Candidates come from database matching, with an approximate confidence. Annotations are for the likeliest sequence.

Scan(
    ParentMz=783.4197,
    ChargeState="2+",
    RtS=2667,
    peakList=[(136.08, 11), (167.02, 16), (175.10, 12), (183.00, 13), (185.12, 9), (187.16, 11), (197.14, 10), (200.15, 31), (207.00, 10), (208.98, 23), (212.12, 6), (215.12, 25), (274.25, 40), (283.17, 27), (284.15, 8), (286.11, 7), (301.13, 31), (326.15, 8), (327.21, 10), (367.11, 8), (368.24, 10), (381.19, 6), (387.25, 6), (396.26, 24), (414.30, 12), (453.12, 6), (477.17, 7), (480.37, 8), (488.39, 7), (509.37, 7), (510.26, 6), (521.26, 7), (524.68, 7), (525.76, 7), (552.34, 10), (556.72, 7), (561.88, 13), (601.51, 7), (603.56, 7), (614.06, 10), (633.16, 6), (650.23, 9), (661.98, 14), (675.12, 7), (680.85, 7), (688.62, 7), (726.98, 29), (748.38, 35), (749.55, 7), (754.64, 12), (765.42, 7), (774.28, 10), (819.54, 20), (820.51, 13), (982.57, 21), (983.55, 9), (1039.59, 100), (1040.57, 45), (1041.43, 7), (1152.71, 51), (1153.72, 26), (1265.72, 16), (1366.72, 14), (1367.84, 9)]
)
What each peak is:
175.10: y1
274.25: y2
552.34: y4
748.38: y6
819.54: y7
982.57: y8
1039.59: y9
1152.71: y10
1265.72: y11
1366.72: y12
200.15: b2
301.13: b3
414.30: b4
183.00: b2-NH3
283.17: b3-H2O
396.26: b4-H2O
509.37: b5-H2O
774.28: precursor-H2O++
136.08: imm. Y
749.55: y6 M+1
820.51: y7 M+1
983.55: y8 M+1
1040.57: y9 M+1
1153.72: y10 M+1
1367.84: y12 M+1
Proposed peptide: AQTLLGYAPVYDVR 99%
Modified residues: none
Chemical formula: C72H112N18O21
Mass error: -0.1 ppm
Share of listed intensity explained: 61%
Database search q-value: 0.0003
Species: Nitratidesulfovibrio vulgaris
Order not shown by the fragments: A1-Q2, P9-V10, Y11-D12

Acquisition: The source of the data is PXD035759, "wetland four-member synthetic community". Conditions of this sample: organism: Ruminiclostridium cellulolyticum + Desulfovibrio vulgaris + Methanospirillum hungatei + Methanosaeta concilii; strain: H10 + Hildenborough + JF-1 + GP6; material: cells (quad-culture cell pellet); medium: modified VM medium with 10 g/L cellulose. Digest: trypsin. Setup: LTQ Orbitrap Elite, HCD. Expect fragment mass errors of up to 0.5 m/z.